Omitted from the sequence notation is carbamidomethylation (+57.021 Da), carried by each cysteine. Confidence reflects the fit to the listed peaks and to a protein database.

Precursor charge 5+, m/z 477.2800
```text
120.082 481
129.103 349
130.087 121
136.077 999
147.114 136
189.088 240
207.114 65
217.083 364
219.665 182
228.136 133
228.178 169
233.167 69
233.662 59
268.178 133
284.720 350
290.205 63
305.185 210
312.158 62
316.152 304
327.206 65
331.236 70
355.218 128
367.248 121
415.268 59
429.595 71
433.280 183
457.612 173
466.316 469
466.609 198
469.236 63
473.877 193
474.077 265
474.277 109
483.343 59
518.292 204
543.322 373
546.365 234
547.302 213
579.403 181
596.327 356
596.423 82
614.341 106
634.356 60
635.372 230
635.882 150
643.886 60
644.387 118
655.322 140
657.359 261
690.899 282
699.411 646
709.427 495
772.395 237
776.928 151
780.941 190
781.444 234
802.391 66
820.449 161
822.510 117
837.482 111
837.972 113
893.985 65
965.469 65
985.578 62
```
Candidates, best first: {"KRVVLFSPRDAQYLYLKGTK": "99%"}
Modified residues: none
Calculated mass: 2381.3583 Da
Precursor error: +2.2 ppm
Bonds covered: 11 of 19
Protein match: tRNA wybutosine-synthesizing protein 5 (TYW5, A2RUC4)
Position in protein: 175-194
Protein's organism: Homo sapiens
Marked peaks: 120.082 -> Imm-F, 129.103 -> y1-H2O, 130.087 -> y1-NH3, 136.077 -> Imm-Y, 147.114 -> y1, 233.662 -> b4-NH3++, 268.178 -> b2-NH3, 290.205 -> b5-NH3++, 305.185 -> y3, 355.218 -> y6++, 367.248 -> b3-NH3, 415.268 -> y4-H2O, 433.280 -> y4, 466.316 -> b4-NH3, 466.609 -> b12+++, 473.877 -> parent-NH3^5, 474.077 -> parent-NH3^5 isotope, 474.277 -> parent-NH3^5 2nd isotope, 483.343 -> b4, 518.292 -> y13+++, 546.365 -> y5, 547.302 -> y14+++, 579.403 -> b5-NH3, 596.327 -> y15+++, 596.423 -> b5, 690.899 -> b12-NH3++, 699.411 -> b12++, 709.427 -> y6, 776.928 -> y13++, 780.941 -> b13++, 781.444 -> b13++ isotope, 820.449 -> y14++, 822.510 -> y7, 837.482 -> b14++, 893.985 -> y15++, 985.578 -> y8

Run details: Sample: Homo sapiens. For digestion, trypsin was used. Dissociation method: HCD.